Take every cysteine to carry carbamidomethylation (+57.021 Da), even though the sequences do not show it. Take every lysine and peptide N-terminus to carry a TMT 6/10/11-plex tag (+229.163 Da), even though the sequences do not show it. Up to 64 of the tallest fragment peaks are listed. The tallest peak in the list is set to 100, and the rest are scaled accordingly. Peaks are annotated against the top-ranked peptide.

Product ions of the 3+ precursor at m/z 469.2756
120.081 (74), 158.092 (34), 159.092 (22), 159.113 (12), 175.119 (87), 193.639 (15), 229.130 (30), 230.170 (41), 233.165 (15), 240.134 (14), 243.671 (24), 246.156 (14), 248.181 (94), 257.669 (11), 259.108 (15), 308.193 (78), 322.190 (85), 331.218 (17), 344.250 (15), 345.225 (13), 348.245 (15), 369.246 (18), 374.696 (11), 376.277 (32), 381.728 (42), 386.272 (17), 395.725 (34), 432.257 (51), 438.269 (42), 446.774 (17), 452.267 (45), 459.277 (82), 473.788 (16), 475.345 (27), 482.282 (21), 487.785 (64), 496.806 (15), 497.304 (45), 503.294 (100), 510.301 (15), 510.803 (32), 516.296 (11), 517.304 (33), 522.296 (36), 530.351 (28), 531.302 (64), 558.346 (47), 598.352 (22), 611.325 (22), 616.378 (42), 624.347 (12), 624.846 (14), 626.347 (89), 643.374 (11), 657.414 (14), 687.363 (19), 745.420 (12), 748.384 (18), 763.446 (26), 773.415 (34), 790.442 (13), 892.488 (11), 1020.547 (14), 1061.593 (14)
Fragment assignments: 175.119 is y1+, 246.156 is y2+, 345.225 is y3+, 432.257 is y4+, 503.294 is y5+, 616.378 is y6+, 763.446 is y7+, 892.488 is y8+, 1020.547 is y9+, 386.272 is b1+, 193.639 is b1++, 257.669 is b2++, 643.374 is b3+, 322.190 is b3++, 790.442 is b4+, 395.725 is b4++, 452.267 is b5++, 487.785 is b6++, 1061.593 is b7+, 531.302 is b7++, 158.092 is y1-NH3+, 229.130 is y2-NH3+, 497.304 is b2-NH3+, 626.347 is b3-NH3+, 773.415 is b4-NH3+, 522.296 is b7-H2O++, 120.081 is immonium F, 230.170 is cleaved tag
Best hit: RQEFLASVAR
Conf.: 99%
Modifications: only the fixed ones | Molecular formula: C59[13C]4H105N18[15N]O17 | Theoretical neutral mass: 1404.8040 Da | Error: +0.7 ppm | Share of listed intensity explained: 54% | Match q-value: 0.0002 | Protein match: Ankyrin repeat and IBR domain-containing protein 1 (Ankib1, D4A731) | Protein positions: 722-731 | Protein's organism: Rattus norvegicus | Neutral mass: 1404.805 Da | Stretches of unproven order: none

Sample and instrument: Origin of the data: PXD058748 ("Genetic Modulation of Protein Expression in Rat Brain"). Sample organism: Rattus norvegicus. Conditions of this sample: material: whole brain. The proteins underwent trypsin digestion. These are HCD spectra acquired on Orbitrap Fusion.